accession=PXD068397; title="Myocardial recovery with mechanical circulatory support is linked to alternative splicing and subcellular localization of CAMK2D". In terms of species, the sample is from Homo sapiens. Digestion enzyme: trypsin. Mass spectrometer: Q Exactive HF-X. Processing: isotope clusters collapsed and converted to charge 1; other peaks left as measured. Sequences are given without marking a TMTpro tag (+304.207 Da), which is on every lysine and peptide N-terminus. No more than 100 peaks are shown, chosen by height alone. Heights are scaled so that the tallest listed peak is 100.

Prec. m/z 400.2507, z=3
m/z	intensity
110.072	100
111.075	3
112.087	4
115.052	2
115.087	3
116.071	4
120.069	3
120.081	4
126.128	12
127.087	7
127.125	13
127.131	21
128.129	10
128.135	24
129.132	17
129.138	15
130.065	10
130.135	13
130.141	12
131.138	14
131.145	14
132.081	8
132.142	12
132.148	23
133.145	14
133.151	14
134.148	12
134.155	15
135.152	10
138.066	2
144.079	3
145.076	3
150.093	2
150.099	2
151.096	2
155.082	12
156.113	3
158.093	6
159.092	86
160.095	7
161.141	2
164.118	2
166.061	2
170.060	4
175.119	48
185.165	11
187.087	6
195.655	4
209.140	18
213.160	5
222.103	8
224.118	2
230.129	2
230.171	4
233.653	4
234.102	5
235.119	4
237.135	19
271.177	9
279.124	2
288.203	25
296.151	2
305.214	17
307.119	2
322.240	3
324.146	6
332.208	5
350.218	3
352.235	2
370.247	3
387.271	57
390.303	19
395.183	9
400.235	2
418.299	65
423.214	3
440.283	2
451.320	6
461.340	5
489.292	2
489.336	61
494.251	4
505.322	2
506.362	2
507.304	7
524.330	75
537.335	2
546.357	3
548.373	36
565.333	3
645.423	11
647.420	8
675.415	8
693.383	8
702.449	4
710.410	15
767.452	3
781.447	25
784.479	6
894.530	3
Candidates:
1. IAWHVIR (99%)
Mods: only the fixed ones
Molecular formula: C51[13C]7H92N14[15N]2O11
Calculated monoisotopic mass: 1197.7307 Da
Precursor mass error: -0.4 ppm
Cleavages seen: 6 of 6
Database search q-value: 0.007
Source protein: Carboxypeptidase B2 (CPB2, Q96IY4)
Residues: 415-421
Protein's organism: Homo sapiens
Neutral mass: 1197.730 Da
Fragment annotation: imm. H 110.072, imm. W 159.092, y4 524.330, b1 418.299, b2 489.336, y3 387.271, y1 175.119, y2 288.203, y6 781.447, tag reporter 128.135, tag reporter 132.148, tag reporter 127.131, a1 390.303, internal-HV 237.135, internal-HV-28 209.140, tag reporter 129.132, whole tag 305.214, tag reporter 134.155, tag reporter 129.138, y5 710.410, tag reporter 133.151, tag reporter 131.145, tag reporter 133.145, tag reporter 131.138, tag reporter 130.135, tag reporter 127.125, tag reporter 130.141, tag reporter 132.142, tag reporter 126.128, tag reporter 134.148, internal-VI-28 185.165, tag reporter 135.152, tag reporter 128.129, y2-17 271.177, internal-AWH 395.183, a3 647.420, b3 675.415, y5-17 693.383, y4-17 507.304, imm. W M+1 160.095, internal-WH 324.146, y1-17 158.093, a2 461.340, internal-VI 213.160, imm. R-17 112.087, internal-AWHV 494.251, imm. H M+1 111.075, internal-HVI 350.218, internal-WHV 423.214, y3-17 370.247, internal-WH-28 296.151